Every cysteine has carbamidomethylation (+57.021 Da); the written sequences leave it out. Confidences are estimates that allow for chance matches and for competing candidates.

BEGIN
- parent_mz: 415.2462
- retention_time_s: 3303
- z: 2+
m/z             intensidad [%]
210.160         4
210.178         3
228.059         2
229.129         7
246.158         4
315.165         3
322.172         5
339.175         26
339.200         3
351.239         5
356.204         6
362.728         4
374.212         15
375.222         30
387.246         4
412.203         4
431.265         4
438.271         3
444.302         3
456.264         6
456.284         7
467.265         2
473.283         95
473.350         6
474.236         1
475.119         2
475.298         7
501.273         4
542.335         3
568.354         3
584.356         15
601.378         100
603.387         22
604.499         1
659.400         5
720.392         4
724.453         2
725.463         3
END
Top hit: DLKVQAR
Estimated confidence: very high, 98%
Modified residues: none | Calculated monoisotopic mass: 828.4818 Da | Error: -4.7 ppm | Intensity explained: 62% | Bond coverage: 4 of 6 | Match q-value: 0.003 | Measured neutral mass: 828.478 Da | Specificity: one end was not made by the enzyme | Residues the ladder does not order: D1-L2, A6-R7
Annotation:
229.129 → y2-NH3
246.158 → y2
339.200 → b3-H2O
356.204 → y3-H2O
374.212 → y3
438.271 → b4-H2O
456.264 → y4-NH3
456.284 → b4
473.283 → y4
584.356 → y5-NH3
601.378 → y5

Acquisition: The sample analysed here came from Flavobacterium johnsoniae. The sample: medium: CYE medium. Cleaved with trypsin. The experiment used timsTOF Pro as its mass spectrometer.